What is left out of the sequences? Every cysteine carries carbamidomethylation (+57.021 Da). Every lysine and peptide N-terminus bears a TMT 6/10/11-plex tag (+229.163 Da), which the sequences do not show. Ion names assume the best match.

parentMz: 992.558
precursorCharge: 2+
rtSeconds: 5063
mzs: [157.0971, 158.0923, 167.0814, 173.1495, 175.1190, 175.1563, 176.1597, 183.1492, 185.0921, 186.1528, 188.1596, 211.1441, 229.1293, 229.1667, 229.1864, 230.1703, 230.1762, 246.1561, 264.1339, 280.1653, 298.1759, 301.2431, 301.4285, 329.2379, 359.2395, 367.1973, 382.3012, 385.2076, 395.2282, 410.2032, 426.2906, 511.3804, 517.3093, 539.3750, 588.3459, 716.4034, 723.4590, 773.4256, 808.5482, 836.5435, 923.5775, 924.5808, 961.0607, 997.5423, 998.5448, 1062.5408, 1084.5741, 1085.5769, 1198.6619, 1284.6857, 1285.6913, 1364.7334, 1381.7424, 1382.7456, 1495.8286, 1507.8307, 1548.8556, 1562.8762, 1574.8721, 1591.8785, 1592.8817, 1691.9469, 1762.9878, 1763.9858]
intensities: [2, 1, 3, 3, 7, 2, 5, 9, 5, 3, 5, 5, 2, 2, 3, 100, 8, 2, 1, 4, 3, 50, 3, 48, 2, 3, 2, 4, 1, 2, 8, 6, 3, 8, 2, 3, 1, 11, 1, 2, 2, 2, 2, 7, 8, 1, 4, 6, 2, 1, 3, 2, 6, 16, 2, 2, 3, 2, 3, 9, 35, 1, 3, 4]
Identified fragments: 158.0923 (y1-17), 175.1190 (y1), 229.1293 (y2-17), 230.1703 (cleaved tag), 246.1561 (y2), 280.1653 (LPS-18 internal), 298.1759 (LPS internal), 301.2431 (a1), 329.2379 (b1), 359.2395 (y3), 385.2076 (PSLS internal), 395.2282 (PLPS internal), 426.2906 (b2), 511.3804 (a3), 517.3093 (y5), 539.3750 (b3), 588.3459 (y6), 716.4034 (y7), 723.4590 (b5), 808.5482 (a6), 836.5435 (b6), 923.5775 (b7), 997.5423 (y10-64), 998.5448 (y10-64 isotope), 1084.5741 (y11-64), 1284.6857 (y13-64), 1381.7424 (y14-64), 1591.8785 (y16-64)
Top hit: VPLPSLSPTM[+15.9949]QAGTIAR 99%
Modified residues: oxidation on M10
Elemental formula: C84[13C]4H151N22[15N]O26S
Theoretical neutral mass: 1983.1026 Da
Share of listed intensity explained: 64%
Bonds covered: 12 of 16
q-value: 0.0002
Protein: Dihydrolipoyllysine-residue acetyltransferase component of pyruvate dehydrogenase complex, mitochondrial (Dlat, Q8BMF4)
Species: Mus musculus
Observed mass: 1983.101 Da
Residues the ladder does not order: P4-S5, P8-M10, G13-T14

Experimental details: Taxonomy: Mus musculus. Conditions of this sample: run type: fraction series; material: hippocampus; time: 12 months of age; extract: RIPA-insoluble fraction (8 M urea, 2% SDS); tmt mix: wild type and N40K transgenic; fraction: 28. Peptides were produced with trypsin as the protease. Mass spectrometer: Q Exactive HF. Fragmentation method: HCD.